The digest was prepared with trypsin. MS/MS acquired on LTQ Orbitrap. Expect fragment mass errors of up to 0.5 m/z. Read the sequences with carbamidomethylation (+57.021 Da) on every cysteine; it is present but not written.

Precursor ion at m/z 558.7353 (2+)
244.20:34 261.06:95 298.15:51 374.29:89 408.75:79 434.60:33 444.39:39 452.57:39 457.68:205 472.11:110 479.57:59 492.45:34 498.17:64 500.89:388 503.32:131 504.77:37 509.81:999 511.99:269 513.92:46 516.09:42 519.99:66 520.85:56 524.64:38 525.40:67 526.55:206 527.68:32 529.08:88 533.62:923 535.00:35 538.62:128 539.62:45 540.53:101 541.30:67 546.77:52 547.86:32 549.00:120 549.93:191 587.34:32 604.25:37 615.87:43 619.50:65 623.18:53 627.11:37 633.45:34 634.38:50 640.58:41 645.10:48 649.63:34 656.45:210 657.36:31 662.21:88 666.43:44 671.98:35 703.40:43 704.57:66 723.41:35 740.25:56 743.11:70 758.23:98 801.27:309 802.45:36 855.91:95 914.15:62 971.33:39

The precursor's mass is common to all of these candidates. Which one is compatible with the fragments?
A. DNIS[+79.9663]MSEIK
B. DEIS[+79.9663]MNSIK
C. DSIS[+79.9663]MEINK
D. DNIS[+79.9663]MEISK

Candidate C.

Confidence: very high
Fragment annotation:
y_2: 261.06
b_3-H2O: 298.15
y_3: 374.29
y_7²⁺: 457.68
y_8²⁺: 500.89
y_4: 503.32
parent-H3PO4²⁺: 509.81
b_5-H3PO4: 516.09
parent-H2O²⁺: 549.93
y_5: 634.38
b_6-H3PO4: 645.10
y_6-H3PO4: 703.40
b_6: 743.11
b_7-H3PO4: 758.23
y_6: 801.27
y_6 isotope: 802.45